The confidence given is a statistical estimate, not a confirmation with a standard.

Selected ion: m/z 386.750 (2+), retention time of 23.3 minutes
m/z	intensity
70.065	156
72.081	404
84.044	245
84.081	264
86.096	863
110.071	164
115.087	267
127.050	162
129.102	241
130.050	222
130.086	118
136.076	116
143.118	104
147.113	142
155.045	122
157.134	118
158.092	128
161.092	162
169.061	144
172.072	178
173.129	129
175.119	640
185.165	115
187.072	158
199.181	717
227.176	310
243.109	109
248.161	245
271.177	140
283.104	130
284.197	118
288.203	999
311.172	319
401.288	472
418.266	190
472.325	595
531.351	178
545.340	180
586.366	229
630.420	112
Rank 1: AAVLAVTK - 99%
Elemental formula: C35H65N9O10 | Calculated monoisotopic mass: 771.4854 Da | Bond coverage: 5 of 7 | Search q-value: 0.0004 | From protein: Dipeptidyl aminopeptidase BIII (KIW84_065435, A0A9D4WCZ0) | Residues: 53-60 | Taxon: Pisum sativum | Residues whose order the peaks leave open: A5-V6
Peaks accounted for:
70.065	156	unknown
72.081	404	imm(V)
84.044	245	unknown
84.081	264	imm(K-NH3)
86.096	863	imm(L/I)
110.071	164	unknown
115.087	267	a2
127.050	162	unknown
129.102	241	y1-H2O
130.050	222	unknown
130.086	118	y1-NH3
136.076	116	unknown
143.118	104	unknown
147.113	142	y1
155.045	122	unknown
157.134	118	unknown
158.092	128	unknown
161.092	162	unknown
169.061	144	unknown
172.072	178	unknown
173.129	129	unknown
175.119	640	unknown
185.165	115	unknown
187.072	158	unknown
199.181	717	unknown
227.176	310	unknown
243.109	109	unknown
248.161	245	y2
271.177	140	unknown
283.104	130	unknown
284.197	118	int(AVL)
288.203	999	unknown
311.172	319	unknown
401.288	472	unknown
418.266	190	y4
472.325	595	unknown
531.351	178	y5
545.340	180	unknown
586.366	229	unknown
630.420	112	y6

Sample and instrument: The sample under study is from Lathyrus oleraceus. Sample details: material: chloroplast membrane fraction; extract: sucrose gradient membrane fraction, in-gel tryptic digest. The digesting enzyme was trypsin. Instrument for these spectra: Orbitrap Eclipse.